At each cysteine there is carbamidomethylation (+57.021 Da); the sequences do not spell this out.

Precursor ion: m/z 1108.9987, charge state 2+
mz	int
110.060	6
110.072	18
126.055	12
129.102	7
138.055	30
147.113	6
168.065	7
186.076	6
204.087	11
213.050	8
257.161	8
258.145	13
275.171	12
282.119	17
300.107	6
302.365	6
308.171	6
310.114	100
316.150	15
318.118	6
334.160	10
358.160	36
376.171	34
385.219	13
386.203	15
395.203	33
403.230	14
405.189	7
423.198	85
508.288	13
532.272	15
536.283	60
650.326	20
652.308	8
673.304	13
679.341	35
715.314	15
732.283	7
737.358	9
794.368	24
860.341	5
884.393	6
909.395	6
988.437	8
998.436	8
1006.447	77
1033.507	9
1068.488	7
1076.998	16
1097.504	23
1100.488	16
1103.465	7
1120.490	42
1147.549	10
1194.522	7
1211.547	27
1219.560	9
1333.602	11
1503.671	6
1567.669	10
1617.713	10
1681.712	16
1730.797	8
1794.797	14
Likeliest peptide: N(+0.98)GHIINSM(+15.99)NVNPDDFEQQK
Certainty: 0.95
Mods: deamidation on N1 and oxidation on M8 | Elemental formula: C92H141N27O35S | Calculated monoisotopic mass: 2215.9804 Da | Precursor mass error: +1.1 ppm | Cleavages seen: 16 of 18 | Stretches of unproven order: N1-H3
Ion assignments:
m/z 110.072: imm H
m/z 129.102: y1-H2O
m/z 147.113: y1
m/z 257.161: y2-H2O
m/z 258.145: y2-NH3
m/z 275.171: y2
m/z 282.119: a3
m/z 308.171: int. GHI
m/z 310.114: b3
m/z 385.219: y3-H2O
m/z 386.203: y3-NH3
m/z 395.203: a4
m/z 403.230: y3
m/z 405.189: b4-H2O
m/z 423.198: b4
m/z 508.288: a5
m/z 532.272: y4
m/z 536.283: b5
m/z 650.326: b6
m/z 679.341: y5
m/z 732.283: int. PDDFEQ
m/z 737.358: b7
m/z 794.368: y6
m/z 884.393: b8
m/z 909.395: y7
m/z 988.437: y8-H2O
m/z 998.436: b9
m/z 1006.447: y8
m/z 1033.507: b10-CH4SO
m/z 1076.998: parent-CH4SO++
m/z 1097.504: b10
m/z 1100.488: parent-NH3++
m/z 1103.465: y9-NH3
m/z 1120.490: y9
m/z 1147.549: b11-CH4SO
m/z 1194.522: b11-NH3
m/z 1211.547: b11
m/z 1219.560: y10
m/z 1333.602: y11
m/z 1503.671: y13-CH4SO
m/z 1567.669: y13
m/z 1617.713: y14-CH4SO
m/z 1681.712: y14
m/z 1730.797: y15-CH4SO
m/z 1794.797: y15

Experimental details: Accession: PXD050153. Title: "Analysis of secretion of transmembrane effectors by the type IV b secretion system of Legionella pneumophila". Origin (species): Legionella pneumophila. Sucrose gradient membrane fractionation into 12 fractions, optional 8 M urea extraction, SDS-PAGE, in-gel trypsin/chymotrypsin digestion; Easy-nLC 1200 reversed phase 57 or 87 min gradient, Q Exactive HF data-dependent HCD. The proteins were cleaved with trypsin. MS/MS fragmentation: HCD.